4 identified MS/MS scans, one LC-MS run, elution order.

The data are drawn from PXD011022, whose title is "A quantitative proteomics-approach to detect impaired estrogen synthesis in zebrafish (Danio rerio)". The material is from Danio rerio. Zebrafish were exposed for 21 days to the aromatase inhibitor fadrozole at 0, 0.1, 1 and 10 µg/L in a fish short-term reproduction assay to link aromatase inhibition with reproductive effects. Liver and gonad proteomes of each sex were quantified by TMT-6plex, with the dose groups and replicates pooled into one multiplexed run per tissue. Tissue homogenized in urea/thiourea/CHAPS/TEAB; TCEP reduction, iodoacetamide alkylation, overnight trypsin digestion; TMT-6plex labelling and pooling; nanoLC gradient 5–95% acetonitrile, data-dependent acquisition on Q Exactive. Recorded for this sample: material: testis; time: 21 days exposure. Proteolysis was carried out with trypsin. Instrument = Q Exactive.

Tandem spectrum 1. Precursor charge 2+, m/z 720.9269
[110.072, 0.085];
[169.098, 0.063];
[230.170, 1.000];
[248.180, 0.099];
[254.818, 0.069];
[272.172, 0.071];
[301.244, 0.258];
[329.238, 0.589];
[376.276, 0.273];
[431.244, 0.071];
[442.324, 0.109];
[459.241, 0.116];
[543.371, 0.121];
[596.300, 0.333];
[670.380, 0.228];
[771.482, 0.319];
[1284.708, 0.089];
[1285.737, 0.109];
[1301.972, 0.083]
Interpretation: [+229.1629]-VLTLDMYK[+229.1629] (99%)
Modified residues: a TMT 6/10/11-plex tag on the N-terminus and a TMT 6/10/11-plex tag on K8; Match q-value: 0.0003; Observed mass: 1439.839 Da
Marked peaks: y1 (376.276); y3 (670.380); b1 (329.238); b2 (442.324); b3 (543.371); b5 (771.482); a1 (301.244); whole tag (230.170)

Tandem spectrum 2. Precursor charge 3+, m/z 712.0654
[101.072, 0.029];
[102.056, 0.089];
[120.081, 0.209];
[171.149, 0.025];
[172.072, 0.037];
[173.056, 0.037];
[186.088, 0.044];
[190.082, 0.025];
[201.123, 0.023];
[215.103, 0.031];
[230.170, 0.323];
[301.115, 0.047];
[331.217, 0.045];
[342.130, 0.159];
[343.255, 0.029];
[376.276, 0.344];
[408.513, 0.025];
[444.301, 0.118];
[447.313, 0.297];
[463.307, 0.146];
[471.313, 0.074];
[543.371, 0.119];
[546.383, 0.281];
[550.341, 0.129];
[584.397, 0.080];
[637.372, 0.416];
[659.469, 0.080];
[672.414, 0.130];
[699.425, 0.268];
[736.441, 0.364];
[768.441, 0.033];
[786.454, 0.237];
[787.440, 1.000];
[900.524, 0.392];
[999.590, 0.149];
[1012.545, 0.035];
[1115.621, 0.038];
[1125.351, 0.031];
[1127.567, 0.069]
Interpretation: [+229.1629]-TIVEDIVDGQVVSSSK[+229.1629] (99%)
Modified residues: a TMT 6/10/11-plex tag on the N-terminus and a TMT 6/10/11-plex tag on K16; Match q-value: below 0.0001; Observed mass: 2133.174 Da
Marked peaks: y1 (376.276); y2 (463.307); y3 (550.341); y4 (637.372); y5 (736.441); b1 (331.217); b2 (444.301); b3 (543.371); b4 (672.414); b5 (787.440); b6 (900.524); b7 (999.590); int. DG (173.056); int. GQ (186.088); int. VD (215.103); int. DGQ (301.115); imm(Q) (101.072); imm(E) (102.056); whole tag (230.170)

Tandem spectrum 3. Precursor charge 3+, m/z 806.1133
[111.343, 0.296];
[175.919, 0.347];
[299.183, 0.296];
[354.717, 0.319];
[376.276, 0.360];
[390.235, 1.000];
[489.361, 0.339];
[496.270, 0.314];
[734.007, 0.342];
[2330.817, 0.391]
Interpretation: [+229.1629]-EHVLAYFLPEAPAEMLK[+229.1629] (90%)
Modified residues: a TMT 6/10/11-plex tag on the N-terminus and a TMT 6/10/11-plex tag on K17; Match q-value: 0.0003; Observed mass: 2415.318 Da
Marked peaks: y1 (376.276); y2 (489.361); b2 (496.270); b4^2+ (354.717); b5^2+ (390.235)

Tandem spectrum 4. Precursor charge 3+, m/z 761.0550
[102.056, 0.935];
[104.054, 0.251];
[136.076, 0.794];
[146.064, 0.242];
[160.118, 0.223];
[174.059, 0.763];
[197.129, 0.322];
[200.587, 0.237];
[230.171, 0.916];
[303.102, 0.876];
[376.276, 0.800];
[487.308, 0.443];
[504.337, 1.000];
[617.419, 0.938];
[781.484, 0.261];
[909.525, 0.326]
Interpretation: [+42.0106]-MELNDGNLQTLTEYLQK[+229.1629] (90%)
Modified residues: acetylation on the N-terminus and a TMT 6/10/11-plex tag on K17; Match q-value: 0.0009; Observed mass: 2280.143 Da
Marked peaks: y1 (376.276); y2 (504.337); y3 (617.419); y5 (909.525); b1 (174.059); b2 (303.102); y2-NH3 (487.308); a1 (146.064); imm(E) (102.056); imm(M) (104.054); imm(Y) (136.076); whole tag (230.171)